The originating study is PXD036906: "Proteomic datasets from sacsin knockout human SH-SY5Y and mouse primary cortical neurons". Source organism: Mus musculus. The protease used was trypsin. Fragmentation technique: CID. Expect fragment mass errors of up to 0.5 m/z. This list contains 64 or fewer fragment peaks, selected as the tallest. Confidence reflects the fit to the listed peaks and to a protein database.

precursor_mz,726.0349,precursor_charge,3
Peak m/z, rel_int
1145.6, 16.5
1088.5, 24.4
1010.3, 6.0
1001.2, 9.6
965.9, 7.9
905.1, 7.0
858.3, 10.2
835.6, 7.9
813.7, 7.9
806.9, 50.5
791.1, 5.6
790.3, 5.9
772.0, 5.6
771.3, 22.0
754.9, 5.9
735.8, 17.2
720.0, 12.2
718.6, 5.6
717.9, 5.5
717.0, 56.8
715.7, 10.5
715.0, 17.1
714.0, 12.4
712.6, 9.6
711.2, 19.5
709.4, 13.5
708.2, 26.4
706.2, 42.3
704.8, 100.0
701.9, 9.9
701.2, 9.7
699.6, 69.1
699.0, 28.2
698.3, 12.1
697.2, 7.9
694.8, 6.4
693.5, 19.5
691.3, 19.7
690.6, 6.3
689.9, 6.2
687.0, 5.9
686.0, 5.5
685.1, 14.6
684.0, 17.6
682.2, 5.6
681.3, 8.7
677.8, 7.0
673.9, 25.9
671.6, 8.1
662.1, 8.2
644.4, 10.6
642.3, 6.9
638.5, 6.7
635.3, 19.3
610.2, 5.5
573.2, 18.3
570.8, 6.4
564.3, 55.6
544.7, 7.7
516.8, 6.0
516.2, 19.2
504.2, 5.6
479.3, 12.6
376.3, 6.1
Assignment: [TMT6plex]-QANVSEVMGPVEAAPEYR
Confidence: confident
Mods: a TMT 6/10/11-plex tag on the N-terminus | Chemical formula: C91[13C]4H151N24[15N]O31S | Calculated monoisotopic mass: 2175.0833 Da | Error: -0.2 ppm | Cleavages seen: 8 of 17 | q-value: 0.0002 | Organism: Mus musculus | Order not fixed by the main ion series: Q1-V4, S5-V7, P10-V11, P15-R18
Labelled peaks:
564.3,y4
635.3,y5
706.2,y6
516.2,y9++
544.7,y10++
610.2,y11++
642.3,b4
1145.6,b9
573.2,b9++
671.6,b11++
735.8,b12++
771.3,b13++
806.9,b14++
1088.5,y10 or b8
720.0,prec-H2O+++